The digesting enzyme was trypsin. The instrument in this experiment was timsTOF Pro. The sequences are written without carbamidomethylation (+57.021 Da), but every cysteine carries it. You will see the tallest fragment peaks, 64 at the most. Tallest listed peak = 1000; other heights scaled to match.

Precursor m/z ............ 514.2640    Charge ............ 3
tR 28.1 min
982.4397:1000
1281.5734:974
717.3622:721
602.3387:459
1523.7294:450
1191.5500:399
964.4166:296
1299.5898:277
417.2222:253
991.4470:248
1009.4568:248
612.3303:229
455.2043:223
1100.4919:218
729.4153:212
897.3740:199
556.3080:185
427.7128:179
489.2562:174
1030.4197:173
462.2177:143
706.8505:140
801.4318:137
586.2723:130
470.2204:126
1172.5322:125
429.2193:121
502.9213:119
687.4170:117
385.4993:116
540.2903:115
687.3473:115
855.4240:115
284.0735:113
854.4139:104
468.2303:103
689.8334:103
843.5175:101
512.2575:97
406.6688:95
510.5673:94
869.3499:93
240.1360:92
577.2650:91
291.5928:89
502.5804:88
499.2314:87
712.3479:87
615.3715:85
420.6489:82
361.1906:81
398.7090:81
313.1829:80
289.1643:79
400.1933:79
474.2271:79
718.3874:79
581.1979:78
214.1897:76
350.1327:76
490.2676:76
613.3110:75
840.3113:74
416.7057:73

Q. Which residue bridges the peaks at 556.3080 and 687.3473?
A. That is a gap of 131.0393, so it matches methionine (M) (residue mass 131.0405).

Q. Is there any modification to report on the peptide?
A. No, none.

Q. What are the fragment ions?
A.
1281.5734 y10-H2O
717.3622 y5
602.3387 y4
1299.5898 y10
1100.4919 y8
556.3080 b5
427.7128 y6^2+
489.2562 y3
586.2723 y9^2+
470.2204 b8^2+
687.3473 b6
577.2650 y9-H2O^2+
214.1897 a2

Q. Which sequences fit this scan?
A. KLQADMHDIQWR - confident, 99%

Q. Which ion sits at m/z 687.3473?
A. What appears at m/z 687.3473 is b6, namely the first 6 residues (KLQADM), charge 1+.

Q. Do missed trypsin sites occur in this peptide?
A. Total missed: 1 (after K1).

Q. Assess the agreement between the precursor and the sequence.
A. That is an error of +5.5 ppm, since the calculated m/z is 514.2612.

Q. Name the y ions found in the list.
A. y3, y4, y5, y6, y8, y9 and y10.